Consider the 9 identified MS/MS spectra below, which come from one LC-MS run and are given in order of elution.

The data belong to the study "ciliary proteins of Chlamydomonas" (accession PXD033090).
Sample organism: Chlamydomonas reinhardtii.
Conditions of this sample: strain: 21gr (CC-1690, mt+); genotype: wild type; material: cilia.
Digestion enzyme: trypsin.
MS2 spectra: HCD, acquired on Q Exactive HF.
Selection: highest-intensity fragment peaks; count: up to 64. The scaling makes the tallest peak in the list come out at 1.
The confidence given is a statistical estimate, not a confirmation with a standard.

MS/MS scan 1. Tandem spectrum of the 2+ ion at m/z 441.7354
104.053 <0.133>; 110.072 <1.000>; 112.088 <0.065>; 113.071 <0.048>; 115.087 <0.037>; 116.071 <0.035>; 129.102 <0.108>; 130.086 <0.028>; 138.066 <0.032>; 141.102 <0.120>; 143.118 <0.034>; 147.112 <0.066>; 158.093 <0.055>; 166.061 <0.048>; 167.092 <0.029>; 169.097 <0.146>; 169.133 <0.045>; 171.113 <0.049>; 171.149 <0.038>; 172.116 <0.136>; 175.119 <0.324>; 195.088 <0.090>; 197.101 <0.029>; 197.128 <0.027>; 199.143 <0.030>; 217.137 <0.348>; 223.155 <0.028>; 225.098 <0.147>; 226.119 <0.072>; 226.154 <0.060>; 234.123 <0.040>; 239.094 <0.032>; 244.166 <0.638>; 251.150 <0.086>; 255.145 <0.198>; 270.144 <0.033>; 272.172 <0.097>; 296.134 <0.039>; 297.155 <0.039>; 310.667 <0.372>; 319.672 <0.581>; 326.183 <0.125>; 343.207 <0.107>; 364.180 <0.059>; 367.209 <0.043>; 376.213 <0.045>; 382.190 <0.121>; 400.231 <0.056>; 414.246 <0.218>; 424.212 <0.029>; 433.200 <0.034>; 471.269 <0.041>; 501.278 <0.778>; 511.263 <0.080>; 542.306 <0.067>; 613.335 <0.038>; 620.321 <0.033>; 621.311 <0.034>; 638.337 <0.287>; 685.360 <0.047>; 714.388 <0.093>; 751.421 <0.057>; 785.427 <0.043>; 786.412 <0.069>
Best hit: MLHSAPAR
Estimated probability: 98%
Not ruled out: none in contention
Error: +2.4 ppm; Bonds covered: 6 of 7
Fragment ions:
imm(M) 104.053
imm(H) 110.072
imm(R-17) 112.088
int AP-28 141.102
y1-17 158.093
int AP 169.097
y1 175.119
int HS-28 197.101
a2 217.137
int LH-28 223.155
int HS 225.098
int LH 251.150
int HSA 296.134
y6-18^2+ 310.667
y6^2+ 319.672
y3-17 326.183
y3 343.207
b3-18 364.180
y7-18^2+ 367.209
y7^2+ 376.213
b3 382.190
y4 414.246
y5 501.278
y6-18 620.321
y6-17 621.311
y6 638.337
y7 751.421

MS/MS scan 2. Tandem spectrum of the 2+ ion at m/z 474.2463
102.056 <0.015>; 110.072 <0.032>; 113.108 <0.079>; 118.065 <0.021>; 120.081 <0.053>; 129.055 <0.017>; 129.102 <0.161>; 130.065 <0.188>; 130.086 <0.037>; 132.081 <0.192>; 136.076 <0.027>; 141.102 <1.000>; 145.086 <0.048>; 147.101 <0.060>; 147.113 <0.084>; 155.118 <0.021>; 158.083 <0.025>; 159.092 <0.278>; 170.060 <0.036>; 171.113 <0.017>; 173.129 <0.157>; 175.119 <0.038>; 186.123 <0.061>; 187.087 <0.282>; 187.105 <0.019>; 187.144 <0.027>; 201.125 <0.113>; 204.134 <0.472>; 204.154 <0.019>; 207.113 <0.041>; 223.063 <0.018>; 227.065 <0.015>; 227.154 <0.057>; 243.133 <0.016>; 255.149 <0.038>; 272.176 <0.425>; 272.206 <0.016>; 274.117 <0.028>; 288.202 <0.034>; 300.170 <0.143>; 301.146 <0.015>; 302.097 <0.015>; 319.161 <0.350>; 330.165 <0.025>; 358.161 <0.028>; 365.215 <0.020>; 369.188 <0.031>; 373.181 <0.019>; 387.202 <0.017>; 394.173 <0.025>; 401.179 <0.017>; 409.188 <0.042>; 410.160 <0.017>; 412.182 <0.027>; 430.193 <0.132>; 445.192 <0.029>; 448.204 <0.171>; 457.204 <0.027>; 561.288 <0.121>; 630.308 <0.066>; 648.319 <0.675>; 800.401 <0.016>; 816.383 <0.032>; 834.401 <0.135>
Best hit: LWSLEDGK
Estimated probability: 99%
Not ruled out: none in contention
Error: +2.2 ppm; Bonds covered: 7 of 7
Fragment ions:
imm(E) 102.056
y1-18 129.102
y1-17 130.086
y1 147.113
imm(W) 159.092
int SL-28 173.129
y2-18 186.123
y2-17 187.105
int SL 201.125
y2 204.134
int LE 243.133
a2 272.176
int WS 274.117
b2 300.170
int EDG 302.097
y3 319.161
int SLE 330.165
int LED 358.161
b3-18 369.188
b3 387.202
y7-17^2+ 409.188
y4-18 430.193
int SLED 445.192
y4 448.204
y5 561.288
y6-18 630.308
y6 648.319
y7-18 816.383
y7 834.401

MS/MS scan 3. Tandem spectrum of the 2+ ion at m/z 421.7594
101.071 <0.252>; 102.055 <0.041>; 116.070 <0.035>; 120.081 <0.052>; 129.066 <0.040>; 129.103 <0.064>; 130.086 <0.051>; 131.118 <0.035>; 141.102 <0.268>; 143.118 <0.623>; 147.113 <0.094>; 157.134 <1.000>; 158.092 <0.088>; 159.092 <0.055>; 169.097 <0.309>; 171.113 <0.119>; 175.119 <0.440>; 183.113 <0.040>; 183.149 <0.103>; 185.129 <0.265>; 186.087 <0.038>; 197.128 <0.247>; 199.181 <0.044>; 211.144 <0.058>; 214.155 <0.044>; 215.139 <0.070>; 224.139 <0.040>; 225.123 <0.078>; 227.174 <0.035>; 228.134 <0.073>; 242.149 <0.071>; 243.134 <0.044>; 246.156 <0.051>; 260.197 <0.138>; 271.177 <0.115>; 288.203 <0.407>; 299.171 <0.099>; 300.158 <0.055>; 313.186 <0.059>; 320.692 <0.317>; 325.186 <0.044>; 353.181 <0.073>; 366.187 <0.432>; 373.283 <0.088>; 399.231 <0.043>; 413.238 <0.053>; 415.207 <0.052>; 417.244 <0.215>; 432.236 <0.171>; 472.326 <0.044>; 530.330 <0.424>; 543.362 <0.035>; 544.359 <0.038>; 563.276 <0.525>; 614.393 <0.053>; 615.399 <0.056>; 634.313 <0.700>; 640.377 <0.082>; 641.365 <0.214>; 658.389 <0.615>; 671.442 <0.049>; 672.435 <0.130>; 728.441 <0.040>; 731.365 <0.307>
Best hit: ALQLELR
Estimated probability: 99%
Not ruled out: none in contention
Error: +2.5 ppm; Bonds covered: 5 of 6
Fragment ions:
imm(Q) 101.071
imm(E) 102.055
a2 157.134
y1-17 158.092
y1 175.119
b2 185.129
int LQ-28 214.155
int LE-28 215.139
int LE-18 225.123
int LQ 242.149
int LE 243.134
y2-17 271.177
y2 288.203
b3 313.186
y5-18^2+ 320.692
y3-18 399.231
y3 417.244
y4 530.330
y5-18 640.377
y5-17 641.365
y5 658.389
Another precursor seems to contribute: LPAMWAR [z=2] - b2 211.144, y2 246.156, y3 432.236, y4 563.276, y5 634.313, y6 731.365

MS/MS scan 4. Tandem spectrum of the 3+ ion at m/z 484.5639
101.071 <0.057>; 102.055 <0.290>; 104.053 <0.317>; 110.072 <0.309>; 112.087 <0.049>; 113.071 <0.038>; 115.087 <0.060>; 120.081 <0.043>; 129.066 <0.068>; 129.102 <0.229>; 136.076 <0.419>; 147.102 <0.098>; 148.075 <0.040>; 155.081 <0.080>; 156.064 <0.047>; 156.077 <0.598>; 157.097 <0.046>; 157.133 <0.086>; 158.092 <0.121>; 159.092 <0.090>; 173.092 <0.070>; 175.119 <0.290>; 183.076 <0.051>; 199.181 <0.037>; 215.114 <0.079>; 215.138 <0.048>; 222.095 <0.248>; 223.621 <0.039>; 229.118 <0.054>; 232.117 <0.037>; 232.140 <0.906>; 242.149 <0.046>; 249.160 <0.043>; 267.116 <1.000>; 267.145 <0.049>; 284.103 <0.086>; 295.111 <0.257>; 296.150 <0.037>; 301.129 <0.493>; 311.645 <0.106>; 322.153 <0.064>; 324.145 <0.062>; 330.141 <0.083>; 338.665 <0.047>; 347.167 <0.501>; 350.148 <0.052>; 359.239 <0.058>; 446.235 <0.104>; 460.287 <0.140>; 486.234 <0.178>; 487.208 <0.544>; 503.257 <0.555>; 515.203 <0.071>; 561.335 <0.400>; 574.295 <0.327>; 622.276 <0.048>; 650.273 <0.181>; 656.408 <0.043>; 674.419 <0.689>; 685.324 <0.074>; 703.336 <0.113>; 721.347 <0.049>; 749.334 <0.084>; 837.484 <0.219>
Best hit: YHWYVEAGVDGR
Estimated probability: 99%
Not ruled out: none in contention
Error: +4.8 ppm; Bonds covered: 10 of 11
Fragment ions:
int AG-28 101.071
imm(E) 102.055
imm(H) 110.072
imm(R-17) 112.087
int AG 129.066
int GV-28 129.102
imm(Y) 136.076
int GV 157.097
y1-17 158.092
imm(W) 159.092
y1 175.119
y2-17 215.114
y4^2+ 223.621
int VE 229.118
y2 232.140
int HW-28 296.150
b2 301.129
int WY-28 322.153
int HW 324.145
y3-17 330.141
y3 347.167
int WY 350.148
y4 446.235
y5-17 486.234
b3 487.208
y5 503.257
y6 574.295
a4 622.276
b4 650.273
y7-18 685.324
y7 703.336
a5 721.347
b5 749.334

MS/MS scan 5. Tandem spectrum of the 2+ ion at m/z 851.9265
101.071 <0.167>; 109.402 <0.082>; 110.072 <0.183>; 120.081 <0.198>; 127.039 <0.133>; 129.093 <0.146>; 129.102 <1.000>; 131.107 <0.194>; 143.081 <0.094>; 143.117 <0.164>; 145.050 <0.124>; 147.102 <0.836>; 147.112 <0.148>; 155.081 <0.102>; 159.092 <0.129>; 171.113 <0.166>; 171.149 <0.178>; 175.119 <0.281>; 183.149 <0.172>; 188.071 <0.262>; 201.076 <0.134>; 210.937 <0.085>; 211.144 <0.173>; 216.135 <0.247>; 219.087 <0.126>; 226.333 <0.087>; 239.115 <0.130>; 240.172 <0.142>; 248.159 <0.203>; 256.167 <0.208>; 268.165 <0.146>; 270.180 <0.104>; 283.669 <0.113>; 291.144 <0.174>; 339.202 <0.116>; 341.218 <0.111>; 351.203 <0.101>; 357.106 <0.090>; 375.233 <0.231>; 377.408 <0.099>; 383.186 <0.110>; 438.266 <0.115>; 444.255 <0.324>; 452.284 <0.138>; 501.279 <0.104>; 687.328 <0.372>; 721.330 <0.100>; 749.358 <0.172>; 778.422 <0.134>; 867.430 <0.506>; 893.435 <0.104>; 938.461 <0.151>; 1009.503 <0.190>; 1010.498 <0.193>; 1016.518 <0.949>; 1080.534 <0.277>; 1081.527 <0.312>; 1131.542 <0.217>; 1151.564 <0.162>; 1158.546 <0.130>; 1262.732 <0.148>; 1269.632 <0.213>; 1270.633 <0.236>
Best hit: SKGGELDPAVC[Carbamidomethyl]VDSLR
Estimated probability: 90%
Not ruled out: none in contention
Error: +1.7 ppm; Bonds covered: 6 of 15
Fragment ions:
y1 175.119
b2 216.135
y3 375.233
b7 687.328
y6 749.358
y9 1016.518
y10 1131.542
Another precursor seems to contribute: VALGPLAAAAPGEAGHTAK [z=2] - y1 147.112, b2 171.113, b4 341.218, b5 438.266, y9 867.430, y10 938.461, y11 1009.503, y12 1080.534

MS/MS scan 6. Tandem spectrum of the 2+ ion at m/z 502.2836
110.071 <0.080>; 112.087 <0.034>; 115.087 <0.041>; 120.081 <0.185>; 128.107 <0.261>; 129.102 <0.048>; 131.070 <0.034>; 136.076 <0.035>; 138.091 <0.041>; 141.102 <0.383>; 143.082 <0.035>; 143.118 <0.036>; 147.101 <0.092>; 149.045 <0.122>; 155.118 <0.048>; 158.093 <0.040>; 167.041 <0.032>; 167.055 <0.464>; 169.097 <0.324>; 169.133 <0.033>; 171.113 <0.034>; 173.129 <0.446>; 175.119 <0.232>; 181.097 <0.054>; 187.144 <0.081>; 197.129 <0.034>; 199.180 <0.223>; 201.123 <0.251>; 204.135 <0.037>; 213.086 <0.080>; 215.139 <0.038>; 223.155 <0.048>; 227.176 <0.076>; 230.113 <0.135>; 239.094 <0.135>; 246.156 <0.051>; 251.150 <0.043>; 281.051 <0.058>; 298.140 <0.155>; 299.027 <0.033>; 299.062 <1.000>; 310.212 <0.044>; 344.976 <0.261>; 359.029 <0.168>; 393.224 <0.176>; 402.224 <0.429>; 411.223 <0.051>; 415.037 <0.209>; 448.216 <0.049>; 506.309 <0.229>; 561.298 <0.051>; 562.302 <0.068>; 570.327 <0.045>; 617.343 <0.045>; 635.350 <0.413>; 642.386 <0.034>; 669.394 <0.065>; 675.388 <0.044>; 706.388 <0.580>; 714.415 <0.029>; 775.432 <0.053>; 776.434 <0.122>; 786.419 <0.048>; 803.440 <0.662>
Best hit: VTPAELFAR
Estimated probability: 99%
Not ruled out: none in contention
Error: +2.8 ppm; Bonds covered: 7 of 8
Fragment ions:
imm(R-17) 112.087
imm(F) 120.081
y1-17 158.093
a2 173.129
y1 175.119
b2 201.123
y2 246.156
int PAE 298.140
y3 393.224
y7^2+ 402.224
int PAEL 411.223
y4 506.309
y5-18 617.343
y5 635.350
y6 706.388
y7-17 786.419
y7 803.440

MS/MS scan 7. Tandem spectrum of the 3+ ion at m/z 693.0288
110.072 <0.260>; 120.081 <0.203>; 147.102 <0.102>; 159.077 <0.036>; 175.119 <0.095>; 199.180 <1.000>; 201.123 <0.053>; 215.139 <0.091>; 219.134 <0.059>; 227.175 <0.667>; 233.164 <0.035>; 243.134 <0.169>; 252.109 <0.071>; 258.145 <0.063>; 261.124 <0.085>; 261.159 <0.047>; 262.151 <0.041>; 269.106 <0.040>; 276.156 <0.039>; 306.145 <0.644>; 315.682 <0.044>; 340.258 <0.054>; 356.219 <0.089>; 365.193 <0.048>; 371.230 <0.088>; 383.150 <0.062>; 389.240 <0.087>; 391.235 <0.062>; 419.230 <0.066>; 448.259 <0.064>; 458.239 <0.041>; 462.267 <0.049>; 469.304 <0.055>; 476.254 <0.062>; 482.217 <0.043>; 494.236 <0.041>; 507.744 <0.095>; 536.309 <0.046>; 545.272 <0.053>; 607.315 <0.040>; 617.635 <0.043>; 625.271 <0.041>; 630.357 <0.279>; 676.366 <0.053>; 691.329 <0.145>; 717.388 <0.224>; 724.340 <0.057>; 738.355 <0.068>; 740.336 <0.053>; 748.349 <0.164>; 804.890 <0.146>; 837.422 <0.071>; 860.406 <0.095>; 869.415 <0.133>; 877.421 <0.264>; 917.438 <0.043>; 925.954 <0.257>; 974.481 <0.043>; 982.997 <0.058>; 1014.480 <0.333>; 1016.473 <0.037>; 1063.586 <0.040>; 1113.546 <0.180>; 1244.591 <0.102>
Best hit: LLLEINHMVHC[Carbamidomethyl]SPATVSR
Estimated probability: 99%
Not ruled out: none in contention
Error: +1.8 ppm; Bonds covered: 14 of 17
Fragment ions:
imm(H) 110.072
y1 175.119
a2 199.180
int TV 201.123
int LE-28 215.139
b2 227.175
int LE 243.134
int NH 252.109
y2 262.151
int HM 269.106
y6^2+ 315.682
b3 340.258
int LLE 356.219
int INH 365.193
int NHM 383.150
y4 462.267
b4 469.304
int NHMV 482.217
int EINH 494.236
y9^2+ 507.744
y16^3+ 617.635
y6 630.357
y12^2+ 691.329
y7 717.388
y13^2+ 748.349
y14^2+ 804.890
y15^2+ 869.415
y8 877.421
y16-17^2+ 917.438
y16^2+ 925.954
y9 1014.480
y10 1113.546
y11 1244.591

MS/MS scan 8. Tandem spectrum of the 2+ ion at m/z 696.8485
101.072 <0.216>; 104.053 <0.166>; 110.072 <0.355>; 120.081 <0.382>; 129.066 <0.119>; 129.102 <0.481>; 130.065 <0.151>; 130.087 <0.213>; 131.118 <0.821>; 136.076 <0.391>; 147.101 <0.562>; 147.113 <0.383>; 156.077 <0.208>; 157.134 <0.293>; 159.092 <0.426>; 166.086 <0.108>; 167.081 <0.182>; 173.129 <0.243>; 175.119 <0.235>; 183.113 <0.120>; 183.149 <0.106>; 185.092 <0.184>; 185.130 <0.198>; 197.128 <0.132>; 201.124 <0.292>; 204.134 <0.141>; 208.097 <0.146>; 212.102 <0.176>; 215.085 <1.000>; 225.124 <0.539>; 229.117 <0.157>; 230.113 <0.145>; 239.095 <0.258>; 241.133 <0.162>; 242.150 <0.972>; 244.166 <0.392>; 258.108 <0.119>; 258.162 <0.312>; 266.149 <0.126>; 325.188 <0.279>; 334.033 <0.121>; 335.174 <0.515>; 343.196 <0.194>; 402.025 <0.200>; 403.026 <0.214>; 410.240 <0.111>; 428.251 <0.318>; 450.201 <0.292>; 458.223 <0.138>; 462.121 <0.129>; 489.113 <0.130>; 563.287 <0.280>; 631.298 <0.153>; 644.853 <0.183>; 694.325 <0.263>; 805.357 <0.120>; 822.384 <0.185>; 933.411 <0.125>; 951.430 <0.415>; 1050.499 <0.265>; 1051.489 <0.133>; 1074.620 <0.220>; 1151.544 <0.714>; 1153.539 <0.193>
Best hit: IQTVEQMLDGMK
Estimated probability: 99%
Not ruled out: none in contention
Error: +2.6 ppm; Bonds covered: 9 of 11
Fragment ions:
imm(Q) 101.072
imm(M) 104.053
y1-18 129.102
y1-17 130.087
y1 147.113
b2-17 225.124
b2 242.150
b3-18 325.188
y3 335.174
b3 343.196
y4 450.201
int QTVE 458.223
y5 563.287
y11-18^2+ 631.298
y6 694.325
y7-17 805.357
y7 822.384
y8-18 933.411
y8 951.430
y9 1050.499
y10 1151.544

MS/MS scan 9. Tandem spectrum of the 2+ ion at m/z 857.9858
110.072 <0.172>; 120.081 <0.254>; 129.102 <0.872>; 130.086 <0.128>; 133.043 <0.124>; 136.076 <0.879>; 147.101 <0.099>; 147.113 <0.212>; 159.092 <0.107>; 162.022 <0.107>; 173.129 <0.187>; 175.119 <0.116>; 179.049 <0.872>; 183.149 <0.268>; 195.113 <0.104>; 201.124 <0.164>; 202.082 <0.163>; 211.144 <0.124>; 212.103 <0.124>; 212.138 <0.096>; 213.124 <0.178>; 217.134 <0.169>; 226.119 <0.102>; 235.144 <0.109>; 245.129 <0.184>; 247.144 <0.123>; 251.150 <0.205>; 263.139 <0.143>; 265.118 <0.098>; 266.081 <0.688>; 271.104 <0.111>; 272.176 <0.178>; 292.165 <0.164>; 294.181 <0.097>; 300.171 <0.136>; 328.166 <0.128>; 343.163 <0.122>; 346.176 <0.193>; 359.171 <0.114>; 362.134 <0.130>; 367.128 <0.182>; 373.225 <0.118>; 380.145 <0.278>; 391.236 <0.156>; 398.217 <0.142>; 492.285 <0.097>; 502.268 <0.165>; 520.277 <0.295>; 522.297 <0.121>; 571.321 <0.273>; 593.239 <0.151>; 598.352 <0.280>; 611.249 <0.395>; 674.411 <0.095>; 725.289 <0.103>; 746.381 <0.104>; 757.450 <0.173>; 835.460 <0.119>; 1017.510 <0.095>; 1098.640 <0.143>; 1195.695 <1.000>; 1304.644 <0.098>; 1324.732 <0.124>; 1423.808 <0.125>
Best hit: KYVEPPVLDLAETLK
Estimated probability: 90%
Not ruled out: none in contention
Error: +1.0 ppm; Bonds covered: 6 of 14
Fragment ions:
y1-18 129.102
y1-17 130.086
imm(Y) 136.076
y1 147.113
b2 292.165
int PPV 294.181
b3-18 373.225
b3 391.236
a4 492.285
b4-18 502.268
b4 520.277
y11^2+ 598.352
y6 674.411
y10 1098.640
y11 1195.695
y12 1324.732
y13 1423.808